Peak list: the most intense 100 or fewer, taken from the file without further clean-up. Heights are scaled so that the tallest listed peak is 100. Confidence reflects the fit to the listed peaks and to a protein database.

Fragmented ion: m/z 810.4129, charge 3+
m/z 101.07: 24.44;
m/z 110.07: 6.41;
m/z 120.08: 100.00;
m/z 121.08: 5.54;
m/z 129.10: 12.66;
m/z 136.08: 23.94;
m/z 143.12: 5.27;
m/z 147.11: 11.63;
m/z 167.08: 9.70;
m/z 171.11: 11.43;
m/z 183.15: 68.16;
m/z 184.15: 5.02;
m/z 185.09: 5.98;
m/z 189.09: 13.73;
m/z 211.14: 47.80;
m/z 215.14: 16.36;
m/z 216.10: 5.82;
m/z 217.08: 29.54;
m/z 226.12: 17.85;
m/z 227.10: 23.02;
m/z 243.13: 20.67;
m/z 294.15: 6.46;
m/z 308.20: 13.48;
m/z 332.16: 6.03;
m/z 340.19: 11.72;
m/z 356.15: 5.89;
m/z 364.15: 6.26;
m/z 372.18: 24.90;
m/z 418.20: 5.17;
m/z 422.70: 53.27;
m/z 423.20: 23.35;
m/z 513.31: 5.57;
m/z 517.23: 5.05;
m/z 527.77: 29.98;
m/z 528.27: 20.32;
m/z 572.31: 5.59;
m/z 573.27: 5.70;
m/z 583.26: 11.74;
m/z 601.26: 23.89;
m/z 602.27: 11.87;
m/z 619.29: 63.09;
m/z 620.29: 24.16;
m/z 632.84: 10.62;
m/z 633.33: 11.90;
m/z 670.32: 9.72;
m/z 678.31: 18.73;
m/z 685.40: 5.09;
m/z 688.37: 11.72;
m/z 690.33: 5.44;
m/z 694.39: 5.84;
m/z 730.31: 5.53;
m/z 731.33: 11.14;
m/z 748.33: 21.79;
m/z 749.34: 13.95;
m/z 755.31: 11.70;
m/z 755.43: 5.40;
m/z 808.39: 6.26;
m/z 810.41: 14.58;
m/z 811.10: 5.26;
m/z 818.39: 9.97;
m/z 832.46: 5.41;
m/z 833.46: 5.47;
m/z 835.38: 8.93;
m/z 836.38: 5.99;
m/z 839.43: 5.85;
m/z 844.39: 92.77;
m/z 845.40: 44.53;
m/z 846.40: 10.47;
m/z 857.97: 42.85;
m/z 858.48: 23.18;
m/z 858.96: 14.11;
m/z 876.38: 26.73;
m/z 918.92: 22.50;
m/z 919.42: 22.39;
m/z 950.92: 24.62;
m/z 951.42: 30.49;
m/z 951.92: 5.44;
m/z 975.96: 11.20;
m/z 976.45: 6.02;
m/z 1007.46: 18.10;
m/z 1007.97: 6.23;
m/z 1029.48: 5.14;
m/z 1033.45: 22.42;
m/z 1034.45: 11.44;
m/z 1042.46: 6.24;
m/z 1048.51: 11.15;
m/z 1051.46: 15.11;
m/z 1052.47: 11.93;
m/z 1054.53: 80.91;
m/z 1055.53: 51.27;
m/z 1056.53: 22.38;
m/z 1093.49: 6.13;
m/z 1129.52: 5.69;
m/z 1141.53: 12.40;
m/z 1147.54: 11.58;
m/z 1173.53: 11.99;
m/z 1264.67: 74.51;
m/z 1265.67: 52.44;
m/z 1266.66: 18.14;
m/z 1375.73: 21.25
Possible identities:
#1 SEFSQVASNTIPLPLPQPNTC(cam)K with an M+1 precursor | 90%
Chemical formula: C106H170N28O35S
Protein's organism: Homo sapiens
Residues whose order the peaks leave open: S1-E2, S4-V6, A7-T10, P12-L13, P14-L15, P16-Q17, P18-C21
Peak labels: 101.07: imm(Q), 120.08: imm(F), 121.08: imm(F) iso1, 129.10: y1-H2O, 143.12: int VA-CO, 147.11: y1, 171.11: int VA, 183.15: int IP-CO, 184.15: int IP-CO iso1, 189.09: a2, 211.14: int IP, 215.14: int TI, 216.10: int SQ, 217.08: b2, 226.12: int PQ, 308.20: int PLP, 364.15: b3, 422.70: y7²⁺, 423.20: y7²⁺ iso1, 527.77: y9²⁺, 528.27: y9²⁺ iso1, 619.29: y5, 620.29: y5 iso1, 632.84: y11²⁺, 678.31: b6, 730.31: y6-NH3, 731.33: b7-H2O, 844.39: y7, 845.40: y7 iso1, 846.40: y7 iso2, 1033.45: b10-H2O, 1034.45: b10-H2O iso1, 1051.46: b10, 1052.47: b10 iso1, 1054.53: y9, 1055.53: y9 iso1, 1056.53: y9 iso2, 1264.67: y11, 1265.67: y11 iso1

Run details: Sampled organism(s): Homo sapiens. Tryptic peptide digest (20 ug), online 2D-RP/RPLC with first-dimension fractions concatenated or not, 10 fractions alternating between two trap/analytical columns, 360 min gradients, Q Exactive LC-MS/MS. Sample conditions: fraction: 03. Enzyme used for proteolysis: trypsin. Precursors were fragmented using HCD.